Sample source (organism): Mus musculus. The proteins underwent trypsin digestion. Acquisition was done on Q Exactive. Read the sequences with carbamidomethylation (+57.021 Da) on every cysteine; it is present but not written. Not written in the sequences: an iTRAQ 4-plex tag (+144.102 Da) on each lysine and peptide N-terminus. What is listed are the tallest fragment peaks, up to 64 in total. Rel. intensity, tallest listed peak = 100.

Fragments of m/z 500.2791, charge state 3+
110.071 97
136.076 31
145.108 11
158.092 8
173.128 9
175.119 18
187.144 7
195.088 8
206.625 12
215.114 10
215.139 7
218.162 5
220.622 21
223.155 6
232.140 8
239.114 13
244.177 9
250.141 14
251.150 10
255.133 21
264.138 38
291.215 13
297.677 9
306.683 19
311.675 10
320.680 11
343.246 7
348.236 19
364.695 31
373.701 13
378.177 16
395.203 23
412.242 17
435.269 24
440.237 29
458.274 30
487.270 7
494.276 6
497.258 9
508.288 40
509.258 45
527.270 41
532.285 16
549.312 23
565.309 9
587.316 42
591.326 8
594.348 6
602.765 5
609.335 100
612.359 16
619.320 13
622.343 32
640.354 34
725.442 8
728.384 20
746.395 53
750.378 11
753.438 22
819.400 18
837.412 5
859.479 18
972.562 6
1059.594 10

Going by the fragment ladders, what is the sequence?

Precursor neutral mass is 1497.815 Da (m/z 500.2791, charge state 3+).

y series, read from the C-terminus, beginning at water plus a proton (19.018):
y1 175.119: +156.101 = R
y2 232.140: +57.021 = G
y3 395.203: +163.063 = Y
y4 508.288: +113.085 = L/I
y5 609.335: +101.047 = T
y6 746.395: +137.060 = H
y7 859.479: +113.084 = L/I
y8 972.562: +113.083 = L/I
y9 1059.594: +87.032 = S
Gap between the last y ion and the whole peptide (MH+): 439.23 = an unread stretch

From the N-terminus, the b series, with one proton (1.007) as its origin:
b ion 440.237: +439.230 = an unread stretch
b ion 527.270: +87.033 = S
b ion 640.354: +113.084 = L/I
b ion 753.438: +113.084 = L/I

From these steps alone: <439.230>SLLHTLYGR. Leu and Ile weigh the same, so both are written L.

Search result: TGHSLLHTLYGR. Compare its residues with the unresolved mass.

439.230 = [iTRAQ4plex]-TGH (calculated 439.230)
Calculated mass 1497.817 Da; observed 1497.815 Da.

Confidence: secure
Fragment matches: imm. H 110.071, imm. Y 136.076, tag ion 145.108, y1-NH3 158.092, y1 175.119, internal TL-CO 187.144, internal GH 195.088, y2-NH3 215.114, internal TL 215.139, a1 218.162, b3 2+ 220.622, internal LH-CO 223.155, y2 232.140, internal HT 239.114, internal LH 251.150, b4-H2O 2+ 255.133, b4 2+ 264.138, b5-H2O 2+ 311.675, b5 2+ 320.680, y6-H2O 2+ 364.695, y6 2+ 373.701, y3-NH3 378.177, y3 395.203, a3 412.242, b3 440.237, b8-H2O 2+ 487.270, prec-H2O 3+ 494.276, y4 508.288, b4-H2O 509.258, b4 527.270, y5-H2O 591.326, y5 609.335, a5 612.359, b5-H2O 622.343, b5 640.354, a6 725.442, y6-H2O 728.384, y6 746.395, b6 753.438, y7 859.479, y8 972.562, y9 1059.594